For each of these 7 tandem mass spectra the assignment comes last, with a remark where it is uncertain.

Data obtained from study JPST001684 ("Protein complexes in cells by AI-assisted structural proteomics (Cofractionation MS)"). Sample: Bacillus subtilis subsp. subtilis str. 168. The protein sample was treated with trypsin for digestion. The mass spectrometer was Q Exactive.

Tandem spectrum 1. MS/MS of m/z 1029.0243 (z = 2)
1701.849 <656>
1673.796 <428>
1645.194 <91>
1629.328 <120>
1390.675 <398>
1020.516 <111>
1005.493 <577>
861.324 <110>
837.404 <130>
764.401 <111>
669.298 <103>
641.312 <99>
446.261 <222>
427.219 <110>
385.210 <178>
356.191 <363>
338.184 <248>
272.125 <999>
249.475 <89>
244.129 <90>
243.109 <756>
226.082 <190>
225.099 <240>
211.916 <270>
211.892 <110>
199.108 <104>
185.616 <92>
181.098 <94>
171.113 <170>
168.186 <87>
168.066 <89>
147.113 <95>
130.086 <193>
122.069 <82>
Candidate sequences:
* QNLPTIDQTSEEALAGVE(me)K (doubtful)
Precursor neutral mass: 2056.034 Da
Fragment ions:
1701.849 <656> "y16"
1673.796 <428> "none"
1645.194 <91> "none"
1629.328 <120> "none"
1390.675 <398> "y13"
1020.516 <111> "prec-NH3²⁺"
1005.493 <577> "none"
861.324 <110> "none"
837.404 <130> "none"
764.401 <111> "b7-H2O"
669.298 <103> "none"
641.312 <99> "none"
446.261 <222> "y4"
427.219 <110> "PTID internal"
385.210 <178> "EALA internal"
356.191 <363> "b3"
338.184 <248> "b3-H2O"
272.125 <999> "none"
249.475 <89> "none"
244.129 <90> "none"
243.109 <756> "b2"
226.082 <190> "b2-NH3"
225.099 <240> "b2-H2O"
211.916 <270> "none"
211.892 <110> "none"
199.108 <104> "PT internal"
185.616 <92> "none"
181.098 <94> "PT-H2O internal"
171.113 <170> "PT-CO internal"
168.186 <87> "none"
168.066 <89> "none"
147.113 <95> "y1"
130.086 <193> "y1-NH3"
122.069 <82> "none"

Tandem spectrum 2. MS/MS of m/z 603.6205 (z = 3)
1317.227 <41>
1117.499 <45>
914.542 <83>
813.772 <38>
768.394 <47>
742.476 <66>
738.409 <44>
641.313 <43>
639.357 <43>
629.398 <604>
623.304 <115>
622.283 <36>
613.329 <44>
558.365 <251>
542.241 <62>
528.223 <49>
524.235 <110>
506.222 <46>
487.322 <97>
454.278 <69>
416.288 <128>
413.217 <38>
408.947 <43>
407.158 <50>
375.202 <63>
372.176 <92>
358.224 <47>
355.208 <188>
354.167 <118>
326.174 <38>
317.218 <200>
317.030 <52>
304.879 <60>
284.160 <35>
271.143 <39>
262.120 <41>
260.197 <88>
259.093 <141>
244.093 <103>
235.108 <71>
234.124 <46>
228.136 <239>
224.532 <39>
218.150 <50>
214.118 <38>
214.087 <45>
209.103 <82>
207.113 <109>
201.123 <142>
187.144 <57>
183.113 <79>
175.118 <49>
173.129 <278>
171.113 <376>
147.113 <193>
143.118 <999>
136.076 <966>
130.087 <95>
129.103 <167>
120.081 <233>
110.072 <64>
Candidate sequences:
* AVLNFM(ox)SMMENAVHAK (tentative)
* AVLNFMSM(ox)MENAVHAK (doubtful)
* AVLNFMSMM(ox)ENAVHAK (doubtful)
Precursor neutral mass: 1807.840 Da
Fragment ions under the best match:
1317.227 <41> "none"
1117.499 <45> "y10"
914.542 <83> "none"
813.772 <38> "none"
768.394 <47> "y7"
742.476 <66> "none"
738.409 <44> "none"
641.313 <43> "none"
639.357 <43> "y6"
629.398 <604> "none"
623.304 <115> "none"
622.283 <36> "none"
613.329 <44> "none"
558.365 <251> "none"
542.241 <62> "none"
528.223 <49> "none"
524.235 <110> "none"
506.222 <46> "none"
487.322 <97> "none"
454.278 <69> "y4"
416.288 <128> "none"
413.217 <38> "none"
408.947 <43> "none"
407.158 <50> "none"
375.202 <63> "LNF internal"
372.176 <92> "none"
358.224 <47> "none"
355.208 <188> "y3"
354.167 <118> "none"
326.174 <38> "none"
317.218 <200> "none"
317.030 <52> "none"
304.879 <60> "none"
284.160 <35> "none"
271.143 <39> "none"
262.120 <41> "none"
260.197 <88> "none"
259.093 <141> "none"
244.093 <103> "none"
235.108 <71> "none"
234.124 <46> "none"
228.136 <239> "none"
224.532 <39> "none"
218.150 <50> "y2"
214.118 <38> "none"
214.087 <45> "none"
209.103 <82> "none"
207.113 <109> "none"
201.123 <142> "y2-NH3"
187.144 <57> "none"
183.113 <79> "none"
175.118 <49> "none"
173.129 <278> "none"
171.113 <376> "b2"
147.113 <193> "y1"
143.118 <999> "a2"
136.076 <966> "none"
130.087 <95> "y1-NH3"
129.103 <167> "y1-H2O"
120.081 <233> "F immonium"
110.072 <64> "H immonium"

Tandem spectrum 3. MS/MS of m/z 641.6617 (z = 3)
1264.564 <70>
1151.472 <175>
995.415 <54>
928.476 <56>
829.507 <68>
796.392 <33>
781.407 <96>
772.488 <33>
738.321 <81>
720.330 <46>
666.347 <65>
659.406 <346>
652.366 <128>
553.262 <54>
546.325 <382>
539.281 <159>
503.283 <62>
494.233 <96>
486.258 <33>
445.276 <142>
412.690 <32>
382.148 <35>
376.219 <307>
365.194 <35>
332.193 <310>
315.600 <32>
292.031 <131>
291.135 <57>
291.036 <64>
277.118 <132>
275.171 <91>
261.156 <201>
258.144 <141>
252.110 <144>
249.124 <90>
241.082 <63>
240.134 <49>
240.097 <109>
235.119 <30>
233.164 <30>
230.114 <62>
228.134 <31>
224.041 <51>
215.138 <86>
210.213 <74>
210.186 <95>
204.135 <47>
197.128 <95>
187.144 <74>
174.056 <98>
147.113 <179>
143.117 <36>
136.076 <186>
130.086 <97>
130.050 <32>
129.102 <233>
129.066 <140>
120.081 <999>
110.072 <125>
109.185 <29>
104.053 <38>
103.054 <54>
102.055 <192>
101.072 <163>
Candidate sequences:
* KDEIW(diox)TSDSGLITIAGGK (leaning)
Precursor neutral mass: 1921.963 Da
Fragment ions:
1264.564 <70> "b11"
1151.472 <175> "b10"
995.415 <54> "none"
928.476 <56> "none"
829.507 <68> "y9"
796.392 <33> "b14²⁺"
781.407 <96> "none"
772.488 <33> "y8"
738.321 <81> "none"
720.330 <46> "none"
666.347 <65> "none"
659.406 <346> "y7"
652.366 <128> "none"
553.262 <54> "none"
546.325 <382> "y6"
539.281 <159> "none"
503.283 <62> "none"
494.233 <96> "none"
486.258 <33> "b4"
445.276 <142> "y5"
412.690 <32> "none"
382.148 <35> "none"
376.219 <307> "none"
365.194 <35> "none"
332.193 <310> "y4"
315.600 <32> "none"
292.031 <131> "none"
291.135 <57> "none"
291.036 <64> "none"
277.118 <132> "none"
275.171 <91> "none"
261.156 <201> "y3"
258.144 <141> "SGL internal"
252.110 <144> "none"
249.124 <90> "none"
241.082 <63> "none"
240.134 <49> "SGL-H2O internal"
240.097 <109> "none"
235.119 <30> "b4-NH3²⁺"
233.164 <30> "none"
230.114 <62> "none"
228.134 <31> "none"
224.041 <51> "none"
215.138 <86> "none"
210.213 <74> "none"
210.186 <95> "none"
204.135 <47> "y2"
197.128 <95> "none"
187.144 <74> "none"
174.056 <98> "none"
147.113 <179> "y1"
143.117 <36> "none"
136.076 <186> "none"
130.086 <97> "y1-NH3"
130.050 <32> "none"
129.102 <233> "y1-H2O"
129.066 <140> "none"
120.081 <999> "none"
110.072 <125> "none"
109.185 <29> "none"
104.053 <38> "none"
103.054 <54> "none"
102.055 <192> "E immonium"
101.072 <163> "none"

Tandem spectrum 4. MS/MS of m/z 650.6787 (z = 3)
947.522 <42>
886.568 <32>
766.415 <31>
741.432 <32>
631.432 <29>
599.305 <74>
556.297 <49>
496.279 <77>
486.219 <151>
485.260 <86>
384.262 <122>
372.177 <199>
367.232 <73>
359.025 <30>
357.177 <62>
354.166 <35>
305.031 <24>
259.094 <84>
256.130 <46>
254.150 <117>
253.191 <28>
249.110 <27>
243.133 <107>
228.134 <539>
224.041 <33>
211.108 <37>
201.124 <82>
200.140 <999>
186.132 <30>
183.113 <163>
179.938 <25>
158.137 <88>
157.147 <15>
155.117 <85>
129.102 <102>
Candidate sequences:
* EIELAEVRLRISDYDK at M+1 (tentative)
Precursor neutral mass: 1949.014 Da (M+1 peak)
Fragment ions:
947.522 <42> "none"
886.568 <32> "none"
766.415 <31> "none"
741.432 <32> "none"
631.432 <29> "none"
599.305 <74> "none"
556.297 <49> "b5"
496.279 <77> "none"
486.219 <151> "none"
485.260 <86> "b4"
384.262 <122> "none"
372.177 <199> "b3"
367.232 <73> "none"
359.025 <30> "none"
357.177 <62> "none"
354.166 <35> "b3-H2O"
305.031 <24> "none"
259.094 <84> "none"
256.130 <46> "none"
254.150 <117> "none"
253.191 <28> "none"
249.110 <27> "none"
243.133 <107> "b2"
228.134 <539> "none"
224.041 <33> "none"
211.108 <37> "none"
201.124 <82> "none"
200.140 <999> "none"
186.132 <30> "none"
183.113 <163> "none"
179.938 <25> "none"
158.137 <88> "none"
157.147 <15> "none"
155.117 <85> "none"
129.102 <102> "y1-H2O"

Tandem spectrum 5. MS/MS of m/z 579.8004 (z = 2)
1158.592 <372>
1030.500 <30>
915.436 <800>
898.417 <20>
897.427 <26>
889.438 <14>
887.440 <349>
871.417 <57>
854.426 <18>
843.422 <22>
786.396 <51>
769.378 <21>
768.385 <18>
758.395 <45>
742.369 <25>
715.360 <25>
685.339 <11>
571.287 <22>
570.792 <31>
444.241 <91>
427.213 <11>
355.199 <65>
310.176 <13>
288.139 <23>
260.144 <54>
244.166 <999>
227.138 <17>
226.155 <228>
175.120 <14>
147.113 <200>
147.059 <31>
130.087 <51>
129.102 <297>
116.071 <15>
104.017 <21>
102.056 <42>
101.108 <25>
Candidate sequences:
* C[+71.0371]LRPSGTEPK (fairly confident)
Precursor neutral mass: 1157.586 Da
Fragment ions:
1158.592 <372> "prec"
1030.500 <30> "none"
915.436 <800> "b8"
898.417 <20> "b8-NH3"
897.427 <26> "b8-H2O"
889.438 <14> "none"
887.440 <349> "a8"
871.417 <57> "none"
854.426 <18> "y8-NH3"
843.422 <22> "none"
786.396 <51> "b7"
769.378 <21> "b7-NH3"
768.385 <18> "b7-H2O"
758.395 <45> "a7"
742.369 <25> "none"
715.360 <25> "y7"
685.339 <11> "b6"
571.287 <22> "prec-NH3²⁺"
570.792 <31> "prec-H2O²⁺"
444.241 <91> "b3"
427.213 <11> "b3-NH3"
355.199 <65> "y3-H2O"
310.176 <13> "none"
288.139 <23> "b2"
260.144 <54> "a2"
244.166 <999> "y2"
227.138 <17> "y2-NH3"
226.155 <228> "y2-H2O"
175.120 <14> "none"
147.113 <200> "y1"
147.059 <31> "a1"
130.087 <51> "y1-NH3"
129.102 <297> "y1-H2O"
116.071 <15> "none"
104.017 <21> "none"
102.056 <42> "E immonium"
101.108 <25> "K immonium"

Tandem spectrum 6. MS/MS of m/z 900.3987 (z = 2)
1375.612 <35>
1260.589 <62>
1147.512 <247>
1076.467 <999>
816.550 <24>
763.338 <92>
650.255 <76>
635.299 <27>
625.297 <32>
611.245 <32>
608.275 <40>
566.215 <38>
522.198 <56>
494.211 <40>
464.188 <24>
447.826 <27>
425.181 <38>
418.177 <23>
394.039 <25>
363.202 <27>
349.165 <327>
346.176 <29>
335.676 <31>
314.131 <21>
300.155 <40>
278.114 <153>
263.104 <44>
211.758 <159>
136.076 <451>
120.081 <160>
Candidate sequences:
* GGYFDLAPTDLGEN[+0.9840]C[+71.0371]R (fairly confident)
Precursor neutral mass: 1798.783 Da
Fragment ions:
1375.612 <35> "y12"
1260.589 <62> "y11"
1147.512 <247> "y10"
1076.467 <999> "y9"
816.550 <24> "none"
763.338 <92> "y6"
650.255 <76> "y5"
635.299 <27> "none"
625.297 <32> "none"
611.245 <32> "none"
608.275 <40> "none"
566.215 <38> "none"
522.198 <56> "b5-H2O"
494.211 <40> "none"
464.188 <24> "y3"
447.826 <27> "none"
425.181 <38> "b4"
418.177 <23> "none"
394.039 <25> "none"
363.202 <27> "none"
349.165 <327> "y2"
346.176 <29> "none"
335.676 <31> "none"
314.131 <21> "none"
300.155 <40> "DLA internal"
278.114 <153> "b3"
263.104 <44> "FD internal"
211.758 <159> "none"
136.076 <451> "Y immonium"
120.081 <160> "F immonium"

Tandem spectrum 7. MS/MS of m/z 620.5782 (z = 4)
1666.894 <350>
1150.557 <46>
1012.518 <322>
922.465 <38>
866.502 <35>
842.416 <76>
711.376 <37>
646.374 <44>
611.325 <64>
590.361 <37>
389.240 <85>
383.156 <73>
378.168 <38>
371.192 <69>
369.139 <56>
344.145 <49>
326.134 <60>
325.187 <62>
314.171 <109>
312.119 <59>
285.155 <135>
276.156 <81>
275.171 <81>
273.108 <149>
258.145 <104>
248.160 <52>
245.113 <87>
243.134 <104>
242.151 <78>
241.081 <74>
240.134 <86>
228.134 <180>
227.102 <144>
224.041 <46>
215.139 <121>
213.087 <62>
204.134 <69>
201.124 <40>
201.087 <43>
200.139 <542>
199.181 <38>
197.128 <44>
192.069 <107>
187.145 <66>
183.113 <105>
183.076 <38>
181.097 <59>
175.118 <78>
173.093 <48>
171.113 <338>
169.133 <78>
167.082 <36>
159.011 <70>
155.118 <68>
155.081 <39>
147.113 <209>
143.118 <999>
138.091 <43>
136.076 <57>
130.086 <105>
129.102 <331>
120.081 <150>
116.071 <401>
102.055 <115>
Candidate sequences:
* AVE(me)EAGIEPVDRPEIDVEKIEK (doubtful)
Precursor neutral mass: 2478.284 Da
Fragment ions:
1666.894 <350> "y14"
1150.557 <46> "none"
1012.518 <322> "none"
922.465 <38> "none"
866.502 <35> "none"
842.416 <76> "none"
711.376 <37> "none"
646.374 <44> "y5"
611.325 <64> "none"
590.361 <37> "none"
389.240 <85> "y3"
383.156 <73> "none"
378.168 <38> "none"
371.192 <69> "EAGI internal"
369.139 <56> "none"
344.145 <49> "E(me)EA internal"
326.134 <60> "E(me)EA-H2O internal"
325.187 <62> "y8³⁺"
314.171 <109> "b3"
312.119 <59> "none"
285.155 <135> "none"
276.156 <81> "y2"
275.171 <81> "none"
273.108 <149> "none"
258.145 <104> "y2-H2O"
248.160 <52> "none"
245.113 <87> "none"
243.134 <104> "none"
242.151 <78> "AGI internal"
241.081 <74> "none"
240.134 <86> "none"
228.134 <180> "none"
227.102 <144> "none"
224.041 <46> "none"
215.139 <121> "none"
213.087 <62> "none"
204.134 <69> "none"
201.124 <40> "none"
201.087 <43> "none"
200.139 <542> "none"
199.181 <38> "none"
197.128 <44> "none"
192.069 <107> "none"
187.145 <66> "none"
183.113 <105> "none"
183.076 <38> "none"
181.097 <59> "none"
175.118 <78> "none"
173.093 <48> "none"
171.113 <338> "b2"
169.133 <78> "none"
167.082 <36> "none"
159.011 <70> "none"
155.118 <68> "none"
155.081 <39> "none"
147.113 <209> "y1"
143.118 <999> "a2"
138.091 <43> "none"
136.076 <57> "none"
130.086 <105> "y1-NH3"
129.102 <331> "y1-H2O"
120.081 <150> "none"
116.071 <401> "none"
102.055 <115> "E immonium"